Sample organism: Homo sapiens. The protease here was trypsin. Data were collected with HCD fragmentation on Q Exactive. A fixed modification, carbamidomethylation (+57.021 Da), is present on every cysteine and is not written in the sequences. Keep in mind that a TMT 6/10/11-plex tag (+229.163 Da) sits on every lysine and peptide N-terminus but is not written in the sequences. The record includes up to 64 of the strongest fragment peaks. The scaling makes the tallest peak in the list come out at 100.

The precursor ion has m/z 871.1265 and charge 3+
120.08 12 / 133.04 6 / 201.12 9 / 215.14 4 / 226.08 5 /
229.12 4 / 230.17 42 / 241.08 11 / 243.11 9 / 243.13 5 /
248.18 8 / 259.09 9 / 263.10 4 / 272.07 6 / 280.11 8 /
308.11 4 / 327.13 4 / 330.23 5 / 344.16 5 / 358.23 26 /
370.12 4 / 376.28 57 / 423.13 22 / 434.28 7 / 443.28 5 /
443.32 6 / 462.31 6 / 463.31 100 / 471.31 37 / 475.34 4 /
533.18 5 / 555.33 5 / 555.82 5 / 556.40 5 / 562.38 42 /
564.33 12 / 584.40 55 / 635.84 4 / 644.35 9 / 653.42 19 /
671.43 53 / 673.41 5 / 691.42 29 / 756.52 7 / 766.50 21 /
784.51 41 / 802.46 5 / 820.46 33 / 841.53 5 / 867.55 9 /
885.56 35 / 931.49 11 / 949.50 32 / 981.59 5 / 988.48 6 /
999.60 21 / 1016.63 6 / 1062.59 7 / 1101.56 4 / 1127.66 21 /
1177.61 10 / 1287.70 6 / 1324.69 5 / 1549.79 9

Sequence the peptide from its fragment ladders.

The precursor ion (m/z 871.1265, charge 3+) has a neutral mass of 2610.358 Da.

Start at 19.018 (water plus a proton) and follow the y series from the C-terminus:
y1 376.28: +357.26 = K(+229.16)
y2 463.31: +87.03 = S
y3 562.38: +99.07 = V
y4 691.42: +129.04 = E
y5 820.46: +129.04 = E
y6 949.50: +129.04 = E
y7 1062.59: +113.09 = L/I
y8 1177.61: +115.02 = D
y9 1324.69: +147.08 = F
The last y ion falls 1286.67 short of MH+, which corresponds to unidentified residues

b series from the N-terminal end, starting value H+ (1.007):
b1 358.23: +357.22 = Q with the terminal +229.16
b2 471.31: +113.08 = L/I
b3 584.40: +113.09 = L/I
b4 671.43: +87.03 = S
b5 784.51: +113.08 = L/I
b6 885.56: +101.05 = T
b7 999.60: +114.04 = N
b8 1127.66: +128.06 = Q
b9 1287.70: +160.04 = C(+57.02)
b11 1549.79: +262.09 = a gap that could be D + F, or M + M

The matching peptide is QLLSLTNQCFDIEEEVSK; 2610.362 Da is its calculated mass. These steps cannot tell L from I.

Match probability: 99%
Fragment annotation: Imm-F = 120.08 | Imm-C(cam) = 133.04 | internal LS = 201.12 | internal LT = 215.14 | internal DI = 229.12 | cleaved tag = 230.17 | internal EE-18 = 241.08 | internal NQ = 243.11 | internal IE = 243.13 | internal EE = 259.09 | internal FD = 263.10 | internal CF-28 = 280.11 | internal CF = 308.11 | a_1 = 330.23 | internal TNQ = 344.16 | b_1 = 358.23 | y_1 = 376.28 | internal CFD = 423.13 | a_2 = 443.32 | y_2 = 463.31 | b_2 = 471.31 | a_3 = 556.40 | y_3 = 562.38 | b_3 = 584.40 | b_4-18 = 653.42 | b_4 = 671.43 | y_4-18 = 673.41 | y_4 = 691.42 | a_5 = 756.52 | b_5-18 = 766.50 | b_5 = 784.51 | y_5 = 820.46 | b_6-18 = 867.55 | b_6 = 885.56 | y_6-18 = 931.49 | y_6 = 949.50 | b_7-18 = 981.59 | b_7 = 999.60 | y_7 = 1062.59 | b_8 = 1127.66 | y_8 = 1177.61 | b_9 = 1287.70 | y_9 = 1324.69 | b_11 = 1549.79